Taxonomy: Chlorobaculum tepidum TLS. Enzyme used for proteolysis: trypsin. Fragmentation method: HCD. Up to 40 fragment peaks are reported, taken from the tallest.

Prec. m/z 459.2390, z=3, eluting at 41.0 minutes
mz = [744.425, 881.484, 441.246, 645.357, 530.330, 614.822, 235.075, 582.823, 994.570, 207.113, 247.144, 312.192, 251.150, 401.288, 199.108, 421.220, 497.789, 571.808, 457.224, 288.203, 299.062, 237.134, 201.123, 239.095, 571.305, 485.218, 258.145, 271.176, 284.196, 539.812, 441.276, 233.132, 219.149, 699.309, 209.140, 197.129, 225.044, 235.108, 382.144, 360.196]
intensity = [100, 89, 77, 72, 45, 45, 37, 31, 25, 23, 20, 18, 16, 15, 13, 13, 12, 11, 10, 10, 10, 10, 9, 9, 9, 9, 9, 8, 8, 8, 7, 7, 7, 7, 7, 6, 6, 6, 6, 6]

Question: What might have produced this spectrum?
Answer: FSM(ox)IHVDELIR
Confidence: secure, 99%

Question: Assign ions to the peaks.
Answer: 288.203 y2; 401.288 y3; 530.330 y4; 645.357 y5; 744.425 y6; 881.484 y7; 441.246 y7^2; 994.570 y8; 497.789 y8^2; 571.305 y9^2; 614.822 y10^2; 235.108 b2; 382.144 b3; 271.176 y2-NH3; 582.823 y10-CH4SO^2; 207.113 a2; 209.140 internal-HV-CO; 235.075 internal-SM(ox); 237.134 internal-HV; 251.150 internal-IH; 485.218 internal-SM(ox)IH; 571.808 y9^2 M+1

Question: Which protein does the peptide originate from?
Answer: NAD-dependent epimerase/dehydratase family protein/3-beta hydroxysteroid dehydrogenase/isomerase family protein (CT1949, Q8KB45), residues 204 to 214.

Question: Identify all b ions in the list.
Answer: b2 and b3.

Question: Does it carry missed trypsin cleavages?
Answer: No missed sites.

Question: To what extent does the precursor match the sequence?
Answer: The calculated m/z comes out at 459.2395, for an error of -1.0 ppm.